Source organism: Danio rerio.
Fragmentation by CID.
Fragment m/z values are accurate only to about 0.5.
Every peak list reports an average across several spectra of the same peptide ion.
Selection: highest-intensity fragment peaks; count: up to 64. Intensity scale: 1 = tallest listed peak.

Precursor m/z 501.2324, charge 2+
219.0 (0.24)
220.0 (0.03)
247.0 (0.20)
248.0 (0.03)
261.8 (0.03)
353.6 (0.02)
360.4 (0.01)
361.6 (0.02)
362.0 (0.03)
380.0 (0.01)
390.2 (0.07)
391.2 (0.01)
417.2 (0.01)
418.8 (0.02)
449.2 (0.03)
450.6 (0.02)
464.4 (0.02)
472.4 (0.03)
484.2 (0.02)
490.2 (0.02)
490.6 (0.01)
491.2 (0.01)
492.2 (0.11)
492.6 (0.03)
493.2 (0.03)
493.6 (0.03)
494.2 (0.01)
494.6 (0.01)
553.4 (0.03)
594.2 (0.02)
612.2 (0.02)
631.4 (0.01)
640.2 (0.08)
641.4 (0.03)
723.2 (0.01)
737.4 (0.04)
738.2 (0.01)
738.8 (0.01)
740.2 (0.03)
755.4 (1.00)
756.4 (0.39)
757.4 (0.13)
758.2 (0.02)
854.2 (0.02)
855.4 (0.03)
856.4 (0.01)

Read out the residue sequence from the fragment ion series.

The 2+ precursor ion, m/z 501.2324, has neutral mass 1000.450 Da.

Starting from water plus a proton (19.018), the y series reads from the C-terminus:
y(n) 390.2: +371.2 = a gap, not read here
y(n) 640.2: +250.0 = perhaps C + F, or C + M(+15.99), or H + L/I, or S + Y (order unknown)
y(n) 755.4: +115.2 = D
y(n) 854.2: +98.8 = V
Mass difference, last y ion to MH+: 147.3 = F

Beginning at a proton (1.007), read the b ions from the N-terminus:
b2 247.0: +246.0 = perhaps D + M, or F + V, or M(+15.99) + V (order unknown)
b3 362.0: +115.0 = D
b4 449.2: +87.2 = S
b(n) 740.2: +291.0 = perhaps K/Q + Y (order unknown)
b(n) 855.4: +115.2 = D
Subtract the last b ion from the whole peptide (MH+, less water): 128.0 = K/Q

From b 449.2, y 390.2 and the neutral mass: 163.1 = Y
From b 740.2, y 390.2 and the neutral mass: 127.9 = perhaps K/Q, or A + G (order unknown)

These steps get as far as FVDSY[127.9]D(K/Q), leaving the gaps open.

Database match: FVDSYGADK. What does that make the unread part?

127.9 Da is GA, whose residues add up to 128.059.
Total: 1000.450 Da calculated, 1000.450 Da from the precursor.

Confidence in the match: 0.99
Peaks accounted for:
y4	390.2
y6	640.2
y7	755.4
y8	854.2
b2	247.0
b3	362.0
b4	449.2
b7	740.2
b8	855.4
a2	219.0
precursor-H2O²⁺	492.2
y4 M+1	391.2
y7 M+1	756.4
b8 M+1	856.4